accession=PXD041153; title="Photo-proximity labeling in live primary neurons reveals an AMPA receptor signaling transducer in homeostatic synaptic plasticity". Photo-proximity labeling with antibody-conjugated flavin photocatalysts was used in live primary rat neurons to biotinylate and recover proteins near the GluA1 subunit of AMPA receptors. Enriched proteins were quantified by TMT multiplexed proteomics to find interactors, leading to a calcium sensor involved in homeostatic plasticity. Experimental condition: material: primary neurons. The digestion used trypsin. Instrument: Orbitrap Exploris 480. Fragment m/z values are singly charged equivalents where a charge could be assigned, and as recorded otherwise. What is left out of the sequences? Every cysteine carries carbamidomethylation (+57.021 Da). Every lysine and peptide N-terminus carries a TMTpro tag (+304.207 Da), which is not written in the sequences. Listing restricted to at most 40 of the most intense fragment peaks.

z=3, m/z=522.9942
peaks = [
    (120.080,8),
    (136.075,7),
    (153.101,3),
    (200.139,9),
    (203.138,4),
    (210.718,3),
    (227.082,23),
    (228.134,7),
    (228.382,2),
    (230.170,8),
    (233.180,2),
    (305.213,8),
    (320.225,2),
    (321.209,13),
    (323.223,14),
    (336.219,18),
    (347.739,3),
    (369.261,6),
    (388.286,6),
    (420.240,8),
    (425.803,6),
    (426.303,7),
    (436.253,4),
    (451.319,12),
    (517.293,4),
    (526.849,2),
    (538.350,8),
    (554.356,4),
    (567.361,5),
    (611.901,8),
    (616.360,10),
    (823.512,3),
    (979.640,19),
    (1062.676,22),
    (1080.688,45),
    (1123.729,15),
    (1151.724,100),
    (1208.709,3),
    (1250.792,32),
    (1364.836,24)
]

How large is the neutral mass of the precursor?
(m/z − 1.00728) × 3 = 1565.961 Da.

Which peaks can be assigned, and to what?
203.14 is y2 +LA, 369.26 is b1(2+) +K, 425.80 is b2(2+) +L, 979.64 is b3 +E, 1080.69 is b4 +T, 1151.72 is b5 +A, 1250.79 is b6 +V, 1364.84 is b7 +N, 1062.68 is b4-H2O, 567.36 is b5-H2O(2+), 1123.73 is a5, 200.14 is internal NL-CO, 228.13 is internal NL, 305.21 is intact tag

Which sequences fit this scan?
* KLETAVNLA: 99%

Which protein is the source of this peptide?
Non-selective voltage-gated ion channel VDAC1 (Vdac1, Q9Z2L0), residues 201 to 209.

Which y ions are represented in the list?
y2.

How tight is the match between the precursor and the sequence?
The error is -1.9 ppm, given a calculated m/z of 522.9952.

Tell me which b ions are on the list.
b1, b2, b3, b4, b5, b6 and b7.